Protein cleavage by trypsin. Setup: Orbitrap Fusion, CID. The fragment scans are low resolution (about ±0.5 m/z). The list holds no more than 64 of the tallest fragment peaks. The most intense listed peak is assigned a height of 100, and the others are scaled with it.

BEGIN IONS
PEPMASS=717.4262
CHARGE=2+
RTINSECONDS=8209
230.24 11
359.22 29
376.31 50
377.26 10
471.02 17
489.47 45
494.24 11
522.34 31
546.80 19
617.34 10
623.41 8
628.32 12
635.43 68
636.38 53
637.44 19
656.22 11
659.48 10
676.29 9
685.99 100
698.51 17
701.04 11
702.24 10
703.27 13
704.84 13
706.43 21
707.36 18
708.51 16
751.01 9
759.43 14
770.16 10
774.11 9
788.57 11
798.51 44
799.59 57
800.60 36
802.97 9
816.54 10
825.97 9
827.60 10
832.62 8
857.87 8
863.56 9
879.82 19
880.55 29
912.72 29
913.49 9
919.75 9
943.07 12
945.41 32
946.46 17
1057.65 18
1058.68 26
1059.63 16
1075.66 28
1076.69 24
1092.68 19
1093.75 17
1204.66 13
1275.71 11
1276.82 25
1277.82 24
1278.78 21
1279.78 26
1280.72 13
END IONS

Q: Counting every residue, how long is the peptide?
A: Peptide length = 7 residues.

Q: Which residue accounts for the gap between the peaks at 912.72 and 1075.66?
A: Subtraction gives 162.94, which matches the residue mass of tyrosine (Y) (163.06).

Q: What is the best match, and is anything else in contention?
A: [+229.1629]-EYLYFLK[+229.1629] - 99%

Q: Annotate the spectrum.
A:
359.22,b1
376.31,y1
377.26,y1+i
489.47,y2
494.24,a2
522.34,b2
617.34,b3-H2O
635.43,b3
798.51,b4
799.59,y4
800.60,y4+i
912.72,y5
945.41,b5
946.46,b5+i
1058.68,b6
1059.63,b6+i
1075.66,y6
1076.69,y6+i

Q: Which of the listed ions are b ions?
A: b1, b2, b3, b4, b5 and b6.

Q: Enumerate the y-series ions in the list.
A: y1, y2, y4, y5 and y6.

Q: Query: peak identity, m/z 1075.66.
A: m/z 1075.66 = y6; the last 6 residues (YLYFLK), charge 1+.